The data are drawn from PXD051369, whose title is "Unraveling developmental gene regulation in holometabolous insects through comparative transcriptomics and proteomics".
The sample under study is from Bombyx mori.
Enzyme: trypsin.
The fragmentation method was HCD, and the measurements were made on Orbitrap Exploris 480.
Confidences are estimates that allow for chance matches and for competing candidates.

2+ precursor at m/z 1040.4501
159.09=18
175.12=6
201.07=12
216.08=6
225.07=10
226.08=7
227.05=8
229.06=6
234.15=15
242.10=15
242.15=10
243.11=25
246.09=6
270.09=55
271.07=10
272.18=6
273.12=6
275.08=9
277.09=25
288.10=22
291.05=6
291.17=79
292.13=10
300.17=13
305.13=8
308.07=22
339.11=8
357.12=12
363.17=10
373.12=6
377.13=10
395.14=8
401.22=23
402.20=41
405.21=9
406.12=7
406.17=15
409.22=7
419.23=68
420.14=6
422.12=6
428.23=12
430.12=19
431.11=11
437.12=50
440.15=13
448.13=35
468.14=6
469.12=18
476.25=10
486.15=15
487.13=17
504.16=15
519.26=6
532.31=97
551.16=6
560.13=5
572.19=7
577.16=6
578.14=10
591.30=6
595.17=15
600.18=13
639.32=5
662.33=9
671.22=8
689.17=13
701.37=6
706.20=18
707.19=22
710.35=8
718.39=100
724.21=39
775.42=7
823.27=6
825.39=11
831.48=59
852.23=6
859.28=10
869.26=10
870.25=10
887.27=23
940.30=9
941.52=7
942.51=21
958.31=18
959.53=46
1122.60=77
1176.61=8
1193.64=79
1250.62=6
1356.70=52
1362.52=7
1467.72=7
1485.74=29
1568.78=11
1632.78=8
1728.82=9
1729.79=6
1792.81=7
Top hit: unknown